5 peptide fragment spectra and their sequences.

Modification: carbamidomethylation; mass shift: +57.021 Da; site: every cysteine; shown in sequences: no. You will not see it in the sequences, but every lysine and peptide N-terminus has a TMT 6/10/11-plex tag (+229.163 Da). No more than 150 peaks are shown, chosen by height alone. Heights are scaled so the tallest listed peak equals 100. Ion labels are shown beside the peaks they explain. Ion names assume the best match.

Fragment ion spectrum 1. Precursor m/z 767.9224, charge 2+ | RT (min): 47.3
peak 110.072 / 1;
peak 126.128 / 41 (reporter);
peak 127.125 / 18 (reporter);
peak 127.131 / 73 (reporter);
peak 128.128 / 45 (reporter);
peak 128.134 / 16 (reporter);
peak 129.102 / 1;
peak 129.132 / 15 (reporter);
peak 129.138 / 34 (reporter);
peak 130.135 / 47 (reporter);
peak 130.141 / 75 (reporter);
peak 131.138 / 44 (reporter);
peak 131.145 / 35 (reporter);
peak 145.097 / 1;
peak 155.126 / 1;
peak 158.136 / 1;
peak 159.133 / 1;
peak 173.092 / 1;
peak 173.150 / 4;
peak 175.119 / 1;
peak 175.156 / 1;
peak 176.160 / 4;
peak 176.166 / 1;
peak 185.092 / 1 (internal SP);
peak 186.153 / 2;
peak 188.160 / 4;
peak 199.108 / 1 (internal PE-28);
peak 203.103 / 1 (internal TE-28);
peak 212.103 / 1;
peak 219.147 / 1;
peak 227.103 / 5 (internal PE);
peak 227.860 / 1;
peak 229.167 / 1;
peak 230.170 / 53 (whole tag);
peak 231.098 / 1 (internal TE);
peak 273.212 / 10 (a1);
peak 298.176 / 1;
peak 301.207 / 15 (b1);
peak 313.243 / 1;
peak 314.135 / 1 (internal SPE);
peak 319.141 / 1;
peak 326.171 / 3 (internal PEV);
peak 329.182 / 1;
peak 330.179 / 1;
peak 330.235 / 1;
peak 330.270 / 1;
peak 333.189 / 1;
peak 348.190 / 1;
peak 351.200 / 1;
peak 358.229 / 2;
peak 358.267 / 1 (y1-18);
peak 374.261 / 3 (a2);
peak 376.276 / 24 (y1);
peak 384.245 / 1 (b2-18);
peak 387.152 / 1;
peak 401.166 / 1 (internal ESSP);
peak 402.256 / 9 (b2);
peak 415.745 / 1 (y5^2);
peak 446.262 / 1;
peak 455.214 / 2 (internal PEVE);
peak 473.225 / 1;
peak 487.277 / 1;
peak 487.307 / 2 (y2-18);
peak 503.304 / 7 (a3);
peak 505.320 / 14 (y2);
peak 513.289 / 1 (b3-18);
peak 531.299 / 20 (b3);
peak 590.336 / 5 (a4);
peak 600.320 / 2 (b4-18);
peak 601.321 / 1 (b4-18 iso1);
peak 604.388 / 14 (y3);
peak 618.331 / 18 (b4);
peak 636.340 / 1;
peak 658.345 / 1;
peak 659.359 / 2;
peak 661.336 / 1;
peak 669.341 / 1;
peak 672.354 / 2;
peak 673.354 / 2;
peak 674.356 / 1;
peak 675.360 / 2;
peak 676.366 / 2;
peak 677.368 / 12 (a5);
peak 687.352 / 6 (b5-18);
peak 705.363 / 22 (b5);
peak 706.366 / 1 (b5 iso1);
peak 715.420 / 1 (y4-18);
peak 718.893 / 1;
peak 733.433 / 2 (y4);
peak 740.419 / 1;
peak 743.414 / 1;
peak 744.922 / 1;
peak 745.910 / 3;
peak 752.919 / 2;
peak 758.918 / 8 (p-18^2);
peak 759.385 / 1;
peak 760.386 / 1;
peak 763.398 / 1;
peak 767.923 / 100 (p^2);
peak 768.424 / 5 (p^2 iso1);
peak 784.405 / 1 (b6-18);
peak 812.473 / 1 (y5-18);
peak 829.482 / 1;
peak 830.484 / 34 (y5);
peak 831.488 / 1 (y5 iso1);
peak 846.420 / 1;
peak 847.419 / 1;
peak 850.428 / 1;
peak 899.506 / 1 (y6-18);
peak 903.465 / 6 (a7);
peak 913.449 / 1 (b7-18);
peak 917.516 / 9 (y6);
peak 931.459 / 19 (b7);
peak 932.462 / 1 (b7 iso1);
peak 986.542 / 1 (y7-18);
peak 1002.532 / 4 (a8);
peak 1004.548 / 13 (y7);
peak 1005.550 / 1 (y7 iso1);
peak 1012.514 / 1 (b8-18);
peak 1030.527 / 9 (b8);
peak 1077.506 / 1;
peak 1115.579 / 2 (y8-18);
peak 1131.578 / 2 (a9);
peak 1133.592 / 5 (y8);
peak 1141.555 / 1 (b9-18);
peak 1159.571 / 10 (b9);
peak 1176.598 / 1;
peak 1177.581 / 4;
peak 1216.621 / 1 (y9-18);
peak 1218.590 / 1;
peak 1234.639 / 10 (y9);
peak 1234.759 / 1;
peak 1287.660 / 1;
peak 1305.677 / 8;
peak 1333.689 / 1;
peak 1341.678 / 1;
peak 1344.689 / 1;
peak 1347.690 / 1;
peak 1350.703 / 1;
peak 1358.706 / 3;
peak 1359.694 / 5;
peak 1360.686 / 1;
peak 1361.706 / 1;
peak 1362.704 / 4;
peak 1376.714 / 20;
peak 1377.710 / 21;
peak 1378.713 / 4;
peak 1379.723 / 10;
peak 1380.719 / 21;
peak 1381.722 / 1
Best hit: ATESSPEVEK
Estimated probability: 0.99
Formula: C60[13C]8H113N13[15N]2O24 | Stretches of unproven order: none

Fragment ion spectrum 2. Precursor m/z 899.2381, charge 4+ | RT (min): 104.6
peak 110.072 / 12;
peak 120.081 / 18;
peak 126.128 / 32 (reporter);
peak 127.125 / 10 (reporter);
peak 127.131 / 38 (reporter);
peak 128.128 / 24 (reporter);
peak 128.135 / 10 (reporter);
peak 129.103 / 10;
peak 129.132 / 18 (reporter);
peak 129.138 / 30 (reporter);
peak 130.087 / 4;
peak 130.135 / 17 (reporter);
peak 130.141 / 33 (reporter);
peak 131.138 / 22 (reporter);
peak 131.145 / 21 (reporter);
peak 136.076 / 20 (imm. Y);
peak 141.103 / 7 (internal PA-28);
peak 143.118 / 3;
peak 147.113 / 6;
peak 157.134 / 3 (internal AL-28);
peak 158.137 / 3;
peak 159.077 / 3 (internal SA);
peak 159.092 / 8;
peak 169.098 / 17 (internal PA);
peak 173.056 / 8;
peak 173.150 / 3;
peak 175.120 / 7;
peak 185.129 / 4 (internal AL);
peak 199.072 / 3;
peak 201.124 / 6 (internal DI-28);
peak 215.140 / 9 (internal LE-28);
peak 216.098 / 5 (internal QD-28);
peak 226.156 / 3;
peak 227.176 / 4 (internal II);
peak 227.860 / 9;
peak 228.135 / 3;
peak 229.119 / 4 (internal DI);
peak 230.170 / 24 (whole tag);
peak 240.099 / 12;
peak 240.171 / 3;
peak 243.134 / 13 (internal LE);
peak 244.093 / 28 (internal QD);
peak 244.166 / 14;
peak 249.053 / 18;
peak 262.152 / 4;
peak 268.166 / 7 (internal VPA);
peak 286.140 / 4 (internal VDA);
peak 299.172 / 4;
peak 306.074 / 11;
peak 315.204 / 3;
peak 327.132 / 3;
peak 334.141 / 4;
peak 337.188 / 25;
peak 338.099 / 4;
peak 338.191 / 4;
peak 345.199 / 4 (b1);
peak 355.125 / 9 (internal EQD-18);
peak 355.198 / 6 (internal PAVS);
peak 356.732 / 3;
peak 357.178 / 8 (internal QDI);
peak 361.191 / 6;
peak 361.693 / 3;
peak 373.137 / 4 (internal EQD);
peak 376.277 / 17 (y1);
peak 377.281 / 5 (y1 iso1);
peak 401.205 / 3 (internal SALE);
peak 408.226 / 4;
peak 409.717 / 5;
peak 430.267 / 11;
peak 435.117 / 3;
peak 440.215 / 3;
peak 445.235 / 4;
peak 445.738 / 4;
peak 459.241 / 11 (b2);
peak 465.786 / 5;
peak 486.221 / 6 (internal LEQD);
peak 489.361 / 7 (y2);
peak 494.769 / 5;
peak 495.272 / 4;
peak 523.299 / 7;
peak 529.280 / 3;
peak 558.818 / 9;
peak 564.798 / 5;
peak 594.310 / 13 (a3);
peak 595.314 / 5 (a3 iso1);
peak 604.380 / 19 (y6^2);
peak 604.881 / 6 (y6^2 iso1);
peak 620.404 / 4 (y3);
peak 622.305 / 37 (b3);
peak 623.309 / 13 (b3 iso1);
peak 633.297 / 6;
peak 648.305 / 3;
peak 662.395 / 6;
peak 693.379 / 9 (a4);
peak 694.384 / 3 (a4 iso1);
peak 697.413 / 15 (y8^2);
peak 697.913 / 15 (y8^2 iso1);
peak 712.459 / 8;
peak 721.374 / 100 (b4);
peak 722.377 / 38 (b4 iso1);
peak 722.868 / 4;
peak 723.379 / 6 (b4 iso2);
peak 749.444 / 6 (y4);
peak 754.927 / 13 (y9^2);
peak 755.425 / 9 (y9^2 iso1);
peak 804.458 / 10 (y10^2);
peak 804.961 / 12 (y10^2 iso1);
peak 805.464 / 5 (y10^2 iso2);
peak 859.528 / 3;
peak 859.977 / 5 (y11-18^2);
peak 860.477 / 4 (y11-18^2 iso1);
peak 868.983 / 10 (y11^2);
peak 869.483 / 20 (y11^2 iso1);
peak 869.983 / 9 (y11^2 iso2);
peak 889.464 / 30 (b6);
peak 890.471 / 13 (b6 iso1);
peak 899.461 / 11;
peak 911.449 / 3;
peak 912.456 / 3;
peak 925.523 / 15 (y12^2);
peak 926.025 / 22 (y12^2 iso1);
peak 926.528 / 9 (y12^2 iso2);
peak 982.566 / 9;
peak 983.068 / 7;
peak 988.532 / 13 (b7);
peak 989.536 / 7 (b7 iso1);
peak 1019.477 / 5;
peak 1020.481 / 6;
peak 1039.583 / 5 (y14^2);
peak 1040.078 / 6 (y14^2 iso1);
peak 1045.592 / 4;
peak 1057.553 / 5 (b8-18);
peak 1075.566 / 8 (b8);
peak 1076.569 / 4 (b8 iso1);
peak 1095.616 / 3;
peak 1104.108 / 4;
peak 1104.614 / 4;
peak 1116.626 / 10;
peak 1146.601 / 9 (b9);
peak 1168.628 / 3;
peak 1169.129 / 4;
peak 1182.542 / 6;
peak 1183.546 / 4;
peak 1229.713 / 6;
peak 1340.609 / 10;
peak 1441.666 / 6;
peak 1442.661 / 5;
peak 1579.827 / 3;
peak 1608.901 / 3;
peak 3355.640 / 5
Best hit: DNYVPAVSALEQDIIEVDADTKEMLK
Estimated probability: 0.99
Formula: C150[13C]12H264N33[15N]3O52S | Protein match: Small ribosomal subunit protein eS17 (RpS17, P17704) | Organism: Drosophila melanogaster | Stretches of unproven order: P5-A6, L10-Q12, D13-I14, A19-D20, T21-K22

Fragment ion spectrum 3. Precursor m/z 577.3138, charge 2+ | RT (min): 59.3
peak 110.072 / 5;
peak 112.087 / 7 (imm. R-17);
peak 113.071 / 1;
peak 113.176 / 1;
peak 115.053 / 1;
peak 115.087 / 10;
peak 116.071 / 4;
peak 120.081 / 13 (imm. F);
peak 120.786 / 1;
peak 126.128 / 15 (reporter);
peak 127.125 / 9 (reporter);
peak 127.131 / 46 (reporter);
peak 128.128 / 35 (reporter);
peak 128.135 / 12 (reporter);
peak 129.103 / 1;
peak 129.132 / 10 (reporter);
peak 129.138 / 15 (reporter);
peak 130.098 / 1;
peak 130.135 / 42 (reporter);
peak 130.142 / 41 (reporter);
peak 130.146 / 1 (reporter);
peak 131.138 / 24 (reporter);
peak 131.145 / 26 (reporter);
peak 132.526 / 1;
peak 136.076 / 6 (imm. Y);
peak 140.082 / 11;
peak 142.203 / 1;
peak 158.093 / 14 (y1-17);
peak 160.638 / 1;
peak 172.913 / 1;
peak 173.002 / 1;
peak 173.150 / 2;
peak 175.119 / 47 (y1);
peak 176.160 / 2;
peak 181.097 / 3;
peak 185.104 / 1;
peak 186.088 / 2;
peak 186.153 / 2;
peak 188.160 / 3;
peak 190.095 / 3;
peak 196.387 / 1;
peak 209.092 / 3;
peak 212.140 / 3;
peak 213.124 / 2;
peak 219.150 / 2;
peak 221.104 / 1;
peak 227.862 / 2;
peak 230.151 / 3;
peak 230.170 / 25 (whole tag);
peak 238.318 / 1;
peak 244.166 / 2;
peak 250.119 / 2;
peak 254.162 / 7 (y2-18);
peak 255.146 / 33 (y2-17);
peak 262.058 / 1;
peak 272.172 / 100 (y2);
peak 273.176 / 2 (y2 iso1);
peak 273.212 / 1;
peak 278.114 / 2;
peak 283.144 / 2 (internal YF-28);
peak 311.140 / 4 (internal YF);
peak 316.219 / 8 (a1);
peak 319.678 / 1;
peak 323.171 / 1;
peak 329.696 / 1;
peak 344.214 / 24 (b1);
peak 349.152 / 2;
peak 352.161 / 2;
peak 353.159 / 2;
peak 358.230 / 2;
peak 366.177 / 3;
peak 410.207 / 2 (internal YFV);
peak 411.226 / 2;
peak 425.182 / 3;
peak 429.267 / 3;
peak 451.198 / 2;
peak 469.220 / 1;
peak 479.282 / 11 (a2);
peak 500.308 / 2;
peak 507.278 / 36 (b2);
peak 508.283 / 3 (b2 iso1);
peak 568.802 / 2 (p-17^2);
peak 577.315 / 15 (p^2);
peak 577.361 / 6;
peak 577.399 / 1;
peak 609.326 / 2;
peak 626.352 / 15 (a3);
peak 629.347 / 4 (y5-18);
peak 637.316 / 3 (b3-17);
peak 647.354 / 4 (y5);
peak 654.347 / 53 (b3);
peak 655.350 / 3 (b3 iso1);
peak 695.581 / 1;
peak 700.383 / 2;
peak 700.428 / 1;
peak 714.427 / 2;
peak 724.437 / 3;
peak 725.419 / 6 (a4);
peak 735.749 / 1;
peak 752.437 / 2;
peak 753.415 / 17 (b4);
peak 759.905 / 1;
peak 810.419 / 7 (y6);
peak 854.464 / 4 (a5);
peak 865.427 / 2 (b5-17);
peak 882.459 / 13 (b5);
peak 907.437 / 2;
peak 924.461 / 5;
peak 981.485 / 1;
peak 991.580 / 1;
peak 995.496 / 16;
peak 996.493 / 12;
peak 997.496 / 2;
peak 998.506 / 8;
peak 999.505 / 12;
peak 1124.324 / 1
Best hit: NYFVEPR
Estimated probability: 0.99
Formula: C51[13C]4H81N12[15N]O14 | Protein match: Complex I assembly factor Egm, mitochondrial (Egm, Q5U117) | Organism: Drosophila melanogaster | Stretches of unproven order: none

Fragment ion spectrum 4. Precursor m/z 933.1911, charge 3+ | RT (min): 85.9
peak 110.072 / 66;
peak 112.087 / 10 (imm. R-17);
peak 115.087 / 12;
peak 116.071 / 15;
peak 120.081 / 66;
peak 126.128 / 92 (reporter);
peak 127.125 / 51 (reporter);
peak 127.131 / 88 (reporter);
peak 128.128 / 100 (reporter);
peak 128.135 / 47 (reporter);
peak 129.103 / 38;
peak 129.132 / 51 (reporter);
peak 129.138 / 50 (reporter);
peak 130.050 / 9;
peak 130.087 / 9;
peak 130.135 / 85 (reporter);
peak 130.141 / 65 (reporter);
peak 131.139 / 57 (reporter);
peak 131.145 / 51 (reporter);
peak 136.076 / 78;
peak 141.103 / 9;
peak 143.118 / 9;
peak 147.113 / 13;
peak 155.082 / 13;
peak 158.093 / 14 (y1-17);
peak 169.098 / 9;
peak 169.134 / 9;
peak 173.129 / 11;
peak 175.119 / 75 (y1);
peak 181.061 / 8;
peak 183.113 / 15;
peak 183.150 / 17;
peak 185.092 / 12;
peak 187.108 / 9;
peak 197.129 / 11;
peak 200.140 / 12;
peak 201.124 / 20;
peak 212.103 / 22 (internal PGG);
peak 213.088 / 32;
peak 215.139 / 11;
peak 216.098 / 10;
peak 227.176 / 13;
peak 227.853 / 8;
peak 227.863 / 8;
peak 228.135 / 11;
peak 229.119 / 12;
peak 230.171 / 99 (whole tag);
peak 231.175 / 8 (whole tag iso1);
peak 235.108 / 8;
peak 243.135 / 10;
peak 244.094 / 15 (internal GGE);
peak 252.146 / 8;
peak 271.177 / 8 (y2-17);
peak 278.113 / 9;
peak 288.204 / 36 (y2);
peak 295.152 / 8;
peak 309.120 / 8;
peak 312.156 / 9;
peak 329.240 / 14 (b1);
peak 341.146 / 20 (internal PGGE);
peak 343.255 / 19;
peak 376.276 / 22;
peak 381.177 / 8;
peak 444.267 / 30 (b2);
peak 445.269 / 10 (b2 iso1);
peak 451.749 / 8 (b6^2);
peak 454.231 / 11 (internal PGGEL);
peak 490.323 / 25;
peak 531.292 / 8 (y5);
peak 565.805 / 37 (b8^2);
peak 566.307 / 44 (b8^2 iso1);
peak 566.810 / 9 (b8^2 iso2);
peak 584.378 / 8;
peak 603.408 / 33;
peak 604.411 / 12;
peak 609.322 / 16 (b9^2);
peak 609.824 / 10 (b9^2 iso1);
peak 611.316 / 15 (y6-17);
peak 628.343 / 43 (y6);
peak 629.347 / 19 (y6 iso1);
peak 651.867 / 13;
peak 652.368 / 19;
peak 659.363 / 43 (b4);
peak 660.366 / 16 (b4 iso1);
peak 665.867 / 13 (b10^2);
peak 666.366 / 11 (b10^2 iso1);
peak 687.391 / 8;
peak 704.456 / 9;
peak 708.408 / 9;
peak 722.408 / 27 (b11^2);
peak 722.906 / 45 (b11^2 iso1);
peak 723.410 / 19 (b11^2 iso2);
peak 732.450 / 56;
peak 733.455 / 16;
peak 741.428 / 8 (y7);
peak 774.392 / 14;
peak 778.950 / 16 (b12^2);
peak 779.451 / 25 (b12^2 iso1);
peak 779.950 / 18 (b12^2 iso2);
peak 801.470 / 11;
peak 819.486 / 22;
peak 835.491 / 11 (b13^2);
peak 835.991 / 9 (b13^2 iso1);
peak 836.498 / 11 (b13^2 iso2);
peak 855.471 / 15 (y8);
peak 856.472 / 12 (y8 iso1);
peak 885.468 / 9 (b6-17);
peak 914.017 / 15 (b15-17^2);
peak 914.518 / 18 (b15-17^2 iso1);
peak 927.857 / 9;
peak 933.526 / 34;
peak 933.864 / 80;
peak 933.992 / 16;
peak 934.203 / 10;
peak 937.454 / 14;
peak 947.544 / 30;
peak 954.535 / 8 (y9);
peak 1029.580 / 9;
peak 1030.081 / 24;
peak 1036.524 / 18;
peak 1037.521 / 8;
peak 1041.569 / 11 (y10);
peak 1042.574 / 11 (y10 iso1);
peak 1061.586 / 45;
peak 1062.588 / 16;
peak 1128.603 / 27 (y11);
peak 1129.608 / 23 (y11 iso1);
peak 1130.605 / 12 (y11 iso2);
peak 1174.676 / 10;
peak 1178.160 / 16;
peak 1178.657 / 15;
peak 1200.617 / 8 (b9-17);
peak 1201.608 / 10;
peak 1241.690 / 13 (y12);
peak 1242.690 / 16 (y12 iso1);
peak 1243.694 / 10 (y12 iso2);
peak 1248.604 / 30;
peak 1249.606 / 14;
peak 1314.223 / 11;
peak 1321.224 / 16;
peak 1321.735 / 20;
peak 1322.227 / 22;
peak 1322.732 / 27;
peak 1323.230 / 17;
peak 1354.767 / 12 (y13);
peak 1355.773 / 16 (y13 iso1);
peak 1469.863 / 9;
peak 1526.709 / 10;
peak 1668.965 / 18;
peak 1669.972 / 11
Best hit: VDTNSRLDSILLLSSVNLPGGELR
Estimated probability: 0.99
Formula: C118[13C]4H210N33[15N]O40 | Stretches of unproven order: T3-N4, S5-R6, L7-D8, G20-E22

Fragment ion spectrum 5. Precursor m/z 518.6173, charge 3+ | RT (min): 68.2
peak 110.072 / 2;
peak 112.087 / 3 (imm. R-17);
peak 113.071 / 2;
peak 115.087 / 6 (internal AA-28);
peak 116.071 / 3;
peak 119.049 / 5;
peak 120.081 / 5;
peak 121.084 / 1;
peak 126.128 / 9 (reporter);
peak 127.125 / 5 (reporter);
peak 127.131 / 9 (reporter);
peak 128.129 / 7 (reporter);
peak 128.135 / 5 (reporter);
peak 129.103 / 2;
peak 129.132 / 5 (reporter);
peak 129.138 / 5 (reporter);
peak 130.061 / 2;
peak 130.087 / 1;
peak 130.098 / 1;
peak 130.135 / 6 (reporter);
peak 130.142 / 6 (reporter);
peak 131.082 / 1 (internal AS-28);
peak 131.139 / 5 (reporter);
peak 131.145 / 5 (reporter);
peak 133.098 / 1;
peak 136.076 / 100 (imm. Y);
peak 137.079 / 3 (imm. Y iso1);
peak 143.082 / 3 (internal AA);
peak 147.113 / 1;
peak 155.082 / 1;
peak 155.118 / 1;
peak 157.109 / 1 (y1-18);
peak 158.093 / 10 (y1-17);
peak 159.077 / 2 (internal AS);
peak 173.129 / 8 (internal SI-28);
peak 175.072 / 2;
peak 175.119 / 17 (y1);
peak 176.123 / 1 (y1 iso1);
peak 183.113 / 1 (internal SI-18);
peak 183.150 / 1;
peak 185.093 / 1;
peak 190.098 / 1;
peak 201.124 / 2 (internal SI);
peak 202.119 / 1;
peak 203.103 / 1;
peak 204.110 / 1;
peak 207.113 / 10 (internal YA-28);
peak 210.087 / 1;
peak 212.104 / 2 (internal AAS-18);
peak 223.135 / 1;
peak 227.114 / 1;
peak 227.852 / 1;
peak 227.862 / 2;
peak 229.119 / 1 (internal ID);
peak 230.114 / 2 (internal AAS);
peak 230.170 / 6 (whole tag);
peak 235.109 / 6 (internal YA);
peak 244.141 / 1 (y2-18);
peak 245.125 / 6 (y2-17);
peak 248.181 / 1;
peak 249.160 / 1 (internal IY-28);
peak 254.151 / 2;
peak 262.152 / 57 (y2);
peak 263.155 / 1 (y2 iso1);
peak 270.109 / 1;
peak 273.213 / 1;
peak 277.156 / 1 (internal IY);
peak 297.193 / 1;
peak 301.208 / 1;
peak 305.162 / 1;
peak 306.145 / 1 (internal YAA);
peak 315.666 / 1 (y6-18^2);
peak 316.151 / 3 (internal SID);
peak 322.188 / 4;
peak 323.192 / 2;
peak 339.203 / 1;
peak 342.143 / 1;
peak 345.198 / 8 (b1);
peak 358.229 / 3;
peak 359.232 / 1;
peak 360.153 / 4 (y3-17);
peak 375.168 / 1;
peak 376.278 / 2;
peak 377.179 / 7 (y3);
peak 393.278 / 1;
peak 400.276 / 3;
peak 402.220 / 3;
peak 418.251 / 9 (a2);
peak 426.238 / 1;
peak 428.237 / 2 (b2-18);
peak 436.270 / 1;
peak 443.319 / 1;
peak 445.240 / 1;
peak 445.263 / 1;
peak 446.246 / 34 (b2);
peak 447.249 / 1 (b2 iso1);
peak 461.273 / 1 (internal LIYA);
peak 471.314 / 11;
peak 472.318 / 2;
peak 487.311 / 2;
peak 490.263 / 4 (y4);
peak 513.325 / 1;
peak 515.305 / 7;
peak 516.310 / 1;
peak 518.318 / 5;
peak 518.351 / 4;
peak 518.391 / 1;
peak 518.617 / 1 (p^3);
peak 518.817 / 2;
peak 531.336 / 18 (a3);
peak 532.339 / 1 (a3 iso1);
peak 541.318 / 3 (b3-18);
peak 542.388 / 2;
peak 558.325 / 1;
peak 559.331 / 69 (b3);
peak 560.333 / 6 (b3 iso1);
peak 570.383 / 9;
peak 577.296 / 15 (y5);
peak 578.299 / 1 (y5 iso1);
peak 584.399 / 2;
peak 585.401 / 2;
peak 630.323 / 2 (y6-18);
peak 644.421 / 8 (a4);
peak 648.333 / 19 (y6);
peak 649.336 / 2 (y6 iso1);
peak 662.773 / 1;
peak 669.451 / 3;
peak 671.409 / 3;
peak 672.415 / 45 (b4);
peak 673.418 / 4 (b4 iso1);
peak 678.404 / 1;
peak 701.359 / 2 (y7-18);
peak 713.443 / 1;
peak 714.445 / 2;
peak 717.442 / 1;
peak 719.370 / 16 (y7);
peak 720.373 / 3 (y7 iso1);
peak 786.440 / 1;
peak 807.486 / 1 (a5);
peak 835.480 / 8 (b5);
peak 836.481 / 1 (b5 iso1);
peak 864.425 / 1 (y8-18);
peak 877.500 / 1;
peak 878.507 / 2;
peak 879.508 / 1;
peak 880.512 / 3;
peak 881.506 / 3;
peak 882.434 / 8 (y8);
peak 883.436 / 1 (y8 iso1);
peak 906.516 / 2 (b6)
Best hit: DTLIYAASIDSR
Estimated probability: 0.99
Formula: C65[13C]4H113N16[15N]O23 | Protein match: Mitochondrial-processing peptidase subunit alpha (Mppa, Q7K3W2) | Organism: Drosophila melanogaster | Stretches of unproven order: none

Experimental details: Sample origin: Drosophila melanogaster. EdU pulse (about 10 min) or thymidine chase (30 min), formaldehyde fixation, click biotinylation, streptavidin capture; trypsin digestion, TMT10plex labelling, MudPIT LC-MS/MS on Exploris 480 (embryos) or Q Exactive HF (S2 cells), Proteome Discoverer search results. Conditions of this sample: extract: iPOND streptavidin pull-down of EdU-labelled nascent chromatin; multiplexed conditions: EdU pulse and thymidine chase replicates. Digestion enzyme: trypsin. Peptides were fragmented with HCD.